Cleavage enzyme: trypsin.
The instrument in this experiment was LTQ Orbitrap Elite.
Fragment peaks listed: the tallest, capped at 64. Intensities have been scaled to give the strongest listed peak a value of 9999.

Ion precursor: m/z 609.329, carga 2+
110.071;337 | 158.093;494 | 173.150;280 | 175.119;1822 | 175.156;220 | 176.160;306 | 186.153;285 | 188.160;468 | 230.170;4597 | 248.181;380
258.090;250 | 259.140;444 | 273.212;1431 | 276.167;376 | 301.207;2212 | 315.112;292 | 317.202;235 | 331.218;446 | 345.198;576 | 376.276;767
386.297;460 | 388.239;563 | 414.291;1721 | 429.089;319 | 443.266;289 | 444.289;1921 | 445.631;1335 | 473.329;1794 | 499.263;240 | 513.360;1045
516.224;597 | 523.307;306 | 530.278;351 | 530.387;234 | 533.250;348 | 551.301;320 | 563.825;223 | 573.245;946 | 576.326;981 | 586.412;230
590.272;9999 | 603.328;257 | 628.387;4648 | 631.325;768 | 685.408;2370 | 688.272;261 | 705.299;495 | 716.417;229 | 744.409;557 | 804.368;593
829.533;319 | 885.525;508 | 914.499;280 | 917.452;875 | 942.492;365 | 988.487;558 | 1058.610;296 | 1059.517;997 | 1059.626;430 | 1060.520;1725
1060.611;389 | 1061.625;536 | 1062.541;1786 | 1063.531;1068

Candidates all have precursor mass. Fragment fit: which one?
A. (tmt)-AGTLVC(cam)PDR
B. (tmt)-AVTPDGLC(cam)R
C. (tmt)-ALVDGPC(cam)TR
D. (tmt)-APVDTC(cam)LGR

(tmt)-ALVDGPC(cam)TR, labeled C.

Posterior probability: 99%
Fragment annotation: [(590.272, "y5"), (628.387, "b4"), (230.170, "cleaved tag"), (685.408, "b5"), (301.207, "b1"), (175.119, "y1"), (414.291, "b2"), (273.212, "a1"), (513.360, "b3"), (573.245, "y5-NH3"), (917.452, "y8"), (516.224, "y4-NH3"), (804.368, "y7"), (705.299, "y6"), (158.093, "y1-NH3"), (386.297, "a2"), (259.140, "y2-NH3"), (276.167, "y2"), (942.492, "b7"), (533.250, "y4"), (315.112, "int. GPC(cam)"), (914.499, "a7"), (688.272, "y6-NH3"), (258.090, "int. PC(cam)")]